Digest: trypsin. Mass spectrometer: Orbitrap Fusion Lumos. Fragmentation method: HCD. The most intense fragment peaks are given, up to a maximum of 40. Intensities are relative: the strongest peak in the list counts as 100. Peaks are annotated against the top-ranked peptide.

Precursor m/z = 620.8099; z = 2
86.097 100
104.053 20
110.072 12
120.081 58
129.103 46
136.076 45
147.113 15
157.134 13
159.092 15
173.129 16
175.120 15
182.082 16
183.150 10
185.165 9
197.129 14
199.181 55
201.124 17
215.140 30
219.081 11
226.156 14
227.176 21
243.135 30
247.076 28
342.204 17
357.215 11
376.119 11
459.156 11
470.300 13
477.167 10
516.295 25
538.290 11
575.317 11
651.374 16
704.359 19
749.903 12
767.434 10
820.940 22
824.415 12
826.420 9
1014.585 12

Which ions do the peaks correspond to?
86.097	immonium L/I
104.053	immonium M
136.076	immonium Y
182.082	y1
219.081	a2
247.076	b2
342.204	int. IID
357.215	int. IDK
376.119	b3
459.156	b4-H2O
470.300	int. IIDK
477.167	b4
538.290	y4
651.374	y5

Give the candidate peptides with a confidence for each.
MDETIIDKLY, very high

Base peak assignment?
The peak at m/z 86.097 belongs to immonium L/I, i.e. the immonium ion of leucine or isoleucine.

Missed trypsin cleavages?
The chain stayed uncut after K8, which makes 1.